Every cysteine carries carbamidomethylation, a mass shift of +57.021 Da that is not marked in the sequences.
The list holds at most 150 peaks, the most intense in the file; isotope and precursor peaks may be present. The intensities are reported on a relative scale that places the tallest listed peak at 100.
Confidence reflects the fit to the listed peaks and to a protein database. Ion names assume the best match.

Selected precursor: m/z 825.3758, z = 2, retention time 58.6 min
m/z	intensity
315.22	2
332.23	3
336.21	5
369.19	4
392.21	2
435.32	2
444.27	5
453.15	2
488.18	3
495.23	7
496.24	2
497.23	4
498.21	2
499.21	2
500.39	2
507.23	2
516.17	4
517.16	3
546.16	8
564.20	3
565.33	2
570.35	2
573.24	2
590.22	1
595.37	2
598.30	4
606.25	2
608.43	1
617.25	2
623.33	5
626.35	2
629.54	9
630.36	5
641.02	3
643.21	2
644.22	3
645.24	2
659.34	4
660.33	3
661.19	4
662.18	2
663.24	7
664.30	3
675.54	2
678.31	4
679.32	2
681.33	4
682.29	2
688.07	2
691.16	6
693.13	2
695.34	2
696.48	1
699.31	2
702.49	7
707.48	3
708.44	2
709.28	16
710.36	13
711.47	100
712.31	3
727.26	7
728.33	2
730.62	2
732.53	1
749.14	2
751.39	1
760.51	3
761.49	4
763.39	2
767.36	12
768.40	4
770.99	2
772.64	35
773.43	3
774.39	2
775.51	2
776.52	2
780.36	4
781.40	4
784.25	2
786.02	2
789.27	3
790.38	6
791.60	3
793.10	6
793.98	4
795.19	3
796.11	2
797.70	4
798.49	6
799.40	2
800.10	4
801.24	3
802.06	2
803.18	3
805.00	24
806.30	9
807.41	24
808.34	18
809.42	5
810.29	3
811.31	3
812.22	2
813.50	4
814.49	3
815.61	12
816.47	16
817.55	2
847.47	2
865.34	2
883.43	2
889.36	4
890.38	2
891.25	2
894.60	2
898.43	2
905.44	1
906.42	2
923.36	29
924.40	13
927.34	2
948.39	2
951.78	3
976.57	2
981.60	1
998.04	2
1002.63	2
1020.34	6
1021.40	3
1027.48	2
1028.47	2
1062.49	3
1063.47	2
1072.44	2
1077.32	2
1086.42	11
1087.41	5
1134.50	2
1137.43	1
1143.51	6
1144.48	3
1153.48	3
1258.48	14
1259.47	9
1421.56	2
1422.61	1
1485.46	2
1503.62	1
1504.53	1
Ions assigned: 332.23: y3; 495.23: y4; 623.33: y5; 710.36: y6; 767.36: y7; 1086.42: y10; 1143.51: y11; 1258.48: y12; 1421.56: y13; 711.47: y13(2+); 507.23: b4; 564.20: b5; 727.26: b6; 883.43: b8; 806.30: y8-H2O; 807.41: y8-NH3; 546.16: b5-H2O; 709.28: b6-H2O; 865.34: b8-H2O; 699.31: a6; 923.36: y9 or b9-NH3; 816.47: parent-H2O(2+); 496.24: y4 isotope; 728.33: b6 isotope; 768.40: y7 isotope; 1087.41: y10 isotope; 1144.48: y11 isotope; 1259.47: y12 isotope; 1422.61: y13 isotope
Leading candidate: EVYN[Deamidated]GYVGGSQYNAK
Certainty: very high
Chemical formula: C73H104N18O26
Measured neutral mass: 1648.737 Da

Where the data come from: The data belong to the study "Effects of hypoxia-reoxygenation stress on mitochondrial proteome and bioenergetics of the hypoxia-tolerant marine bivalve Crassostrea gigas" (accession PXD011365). The analysed material came from Magallana gigas. Recorded for this sample: material: gill mitochondria; extract: phosphoprotein-enriched mitochondrial proteins. The sample was digested using trypsin. These are CID spectra. Low-resolution MS/MS; allow 0.5 m/z on fragment masses.